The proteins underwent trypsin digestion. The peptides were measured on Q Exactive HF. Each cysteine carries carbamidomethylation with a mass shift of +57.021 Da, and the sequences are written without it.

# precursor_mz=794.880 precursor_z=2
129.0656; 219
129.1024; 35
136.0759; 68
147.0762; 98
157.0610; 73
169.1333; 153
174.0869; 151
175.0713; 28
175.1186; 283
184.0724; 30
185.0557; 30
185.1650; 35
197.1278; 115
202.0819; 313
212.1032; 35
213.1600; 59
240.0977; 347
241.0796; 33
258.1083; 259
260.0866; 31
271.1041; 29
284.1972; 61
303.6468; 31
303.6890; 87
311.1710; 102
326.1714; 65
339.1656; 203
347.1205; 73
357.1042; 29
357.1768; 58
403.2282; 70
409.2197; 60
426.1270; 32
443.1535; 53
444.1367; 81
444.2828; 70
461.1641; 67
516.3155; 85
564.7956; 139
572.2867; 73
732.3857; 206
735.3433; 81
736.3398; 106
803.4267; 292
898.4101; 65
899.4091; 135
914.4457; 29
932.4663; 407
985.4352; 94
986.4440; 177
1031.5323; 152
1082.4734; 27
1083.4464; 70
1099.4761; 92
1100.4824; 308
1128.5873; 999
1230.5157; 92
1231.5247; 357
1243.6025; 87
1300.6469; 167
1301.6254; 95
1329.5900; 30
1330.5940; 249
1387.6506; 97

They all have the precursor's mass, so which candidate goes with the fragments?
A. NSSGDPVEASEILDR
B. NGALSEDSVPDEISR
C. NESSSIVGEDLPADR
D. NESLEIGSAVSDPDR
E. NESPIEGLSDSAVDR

A, namely NSSGDPVEASEILDR.

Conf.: near certain, 99%
Fragment ions:
147.08  SS-CO internal
157.06  SS-H2O internal
169.13  PV-CO internal
174.09  a2+
175.07  SS internal
175.12  y1+
184.07  b2-H2O+
185.06  b2-NH3+
197.13  PV internal
202.08  b2+
260.09  SGD internal
271.10  b3-H2O+
326.17  PVE internal
347.12  SSGD internal
403.23  y3+
443.15  b5-H2O+
444.14  b5-NH3+
461.16  b5+
516.32  y4+
564.80  y10++
732.39  y6+
803.43  y7+
914.45  y8-H2O+
932.47  y8+
1031.53  y9+
1128.59  y10+
1243.60  y11+
1300.65  y12+
1387.65  y13+